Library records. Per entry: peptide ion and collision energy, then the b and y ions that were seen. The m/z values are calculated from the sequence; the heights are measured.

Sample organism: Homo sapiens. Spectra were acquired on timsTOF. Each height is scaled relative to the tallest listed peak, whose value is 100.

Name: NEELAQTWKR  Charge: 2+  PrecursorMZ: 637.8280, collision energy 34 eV
<peaks>
244.0928 : 97% <b2+>
373.1354 : 57% <b3+>
486.2195 : 28% <b4+>
557.2566 : 36% <b5+>
718.3995 : 100% <y5+>
789.4366 : 80% <y6+>
</peaks>

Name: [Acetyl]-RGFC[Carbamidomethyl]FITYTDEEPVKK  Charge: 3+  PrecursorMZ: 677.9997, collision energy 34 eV
<peaks>
275.2078 : 47% <y2+>
374.2762 : 21% <y3+>
422.7242 : 31% <y7++>
462.7234 : 30% <b7++>
471.3289 : 97% <y4+>
473.2480 : 29% <y8++>
544.2551 : 6% <b8++>
554.7797 : 24% <y9++>
563.2395 : 18% <b4+>
600.3715 : 68% <y5+>
605.3035 : 39% <y10++>
661.8456 : 25% <y11++>
710.3079 : 28% <b5+>
729.4141 : 38% <y6+>
815.3951 : 20% <y13++>
823.3920 : 10% <b6+>
844.4411 : 100% <y7+>
879.3956 : 7% <b14++>
917.4400 : 15% <y15++>
924.4396 : 11% <b7+>
945.4888 : 72% <y8+>
1087.5029 : 11% <b8+>
1108.5521 : 46% <y9+>
1188.5507 : 6% <b9+>
1209.5997 : 26% <y10+>
1432.6202 : 9% <b11+>
1469.7522 : 14% <y12+>
</peaks>

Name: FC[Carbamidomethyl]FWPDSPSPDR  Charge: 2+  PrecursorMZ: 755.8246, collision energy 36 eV
<peaks>
308.1064 : 30% <b2+>
455.1747 : 25% <b3+>
571.2834 : 35% <y5+>
641.2541 : 57% <b4+>
658.3155 : 33% <y6+>
773.3424 : 15% <y7+>
870.3952 : 100% <y8+>
1056.4745 : 44% <y9+>
1203.5430 : 22% <y10+>
</peaks>

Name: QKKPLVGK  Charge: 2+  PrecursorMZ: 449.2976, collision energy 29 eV
<peaks>
303.2027 : 83% <y3+>
385.2558 : 81% <b3+>
416.2867 : 91% <y4+>
482.3085 : 51% <b4+>
513.3395 : 52% <y5+>
641.4344 : 100% <y6+>
694.4610 : 88% <b6+>
751.4825 : 9% <b7+>
769.5294 : 30% <y7+>
</peaks>

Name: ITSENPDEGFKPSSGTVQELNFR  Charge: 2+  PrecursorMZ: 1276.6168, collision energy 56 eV
<peaks>
322.1874 : 36% <y2+>
549.3143 : 32% <y4+>
642.3093 : 52% <b6+>
757.3363 : 62% <b7+>
806.4155 : 69% <y6+>
1006.5316 : 100% <y8+>
1218.5637 : 28% <b11+>
1237.6172 : 51% <y11+>
1334.6699 : 46% <y12+>
</peaks>